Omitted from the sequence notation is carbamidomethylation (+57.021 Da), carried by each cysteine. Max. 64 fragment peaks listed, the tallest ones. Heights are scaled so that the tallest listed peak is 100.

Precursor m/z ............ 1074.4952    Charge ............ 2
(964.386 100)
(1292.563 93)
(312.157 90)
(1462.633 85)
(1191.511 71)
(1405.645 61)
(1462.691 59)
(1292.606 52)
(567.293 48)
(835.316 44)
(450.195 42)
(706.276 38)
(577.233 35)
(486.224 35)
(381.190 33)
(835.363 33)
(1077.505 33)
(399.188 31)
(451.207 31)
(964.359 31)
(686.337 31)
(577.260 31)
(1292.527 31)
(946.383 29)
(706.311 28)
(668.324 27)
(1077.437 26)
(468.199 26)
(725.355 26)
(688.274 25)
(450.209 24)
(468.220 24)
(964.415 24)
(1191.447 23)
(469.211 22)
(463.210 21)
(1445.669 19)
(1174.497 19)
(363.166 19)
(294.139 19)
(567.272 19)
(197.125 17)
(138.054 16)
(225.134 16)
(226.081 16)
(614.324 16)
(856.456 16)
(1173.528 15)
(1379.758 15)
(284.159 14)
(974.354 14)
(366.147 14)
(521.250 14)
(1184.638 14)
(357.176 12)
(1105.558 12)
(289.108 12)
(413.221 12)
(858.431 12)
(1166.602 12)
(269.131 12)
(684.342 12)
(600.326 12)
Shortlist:
1) [Gln->pyro-Glu]-QLSSSVTGLTNIEEENCQR [99%]
Modified residues: cyclisation to pyroglutamate on the N-terminus; Theoretical neutral mass: 2146.9801 Da; Error: -2.0 ppm; Intensity explained: 49%; Bonds covered: 11 of 18; Stretches of unproven order: Q1-S3, V6-T7, N11-I12, C17-R19
Marked peaks:
197.125,a2+
284.159,a3+
312.157,b3+
357.176,internal-NIE
399.188,b4+
463.210,y3+
468.220,b5-H2O+
486.224,b5+
567.272,b6-H2O+
577.260,y4+
668.324,b7-H2O+
686.337,b7+
688.274,y5-H2O+
706.311,y5+
725.355,b8-H2O+
856.456,b9+
946.383,y7-H2O+
964.386,y7+
1166.602,b12-H2O+
1174.497,y9-NH3+
1184.638,b12+
1191.511,y9+
1292.563,y10+
1405.645,y11+
1462.691,y12+

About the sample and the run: The sample was prepared from Homo sapiens. The enzyme used for digestion was trypsin. Spectrometer: TripleTOF 5600.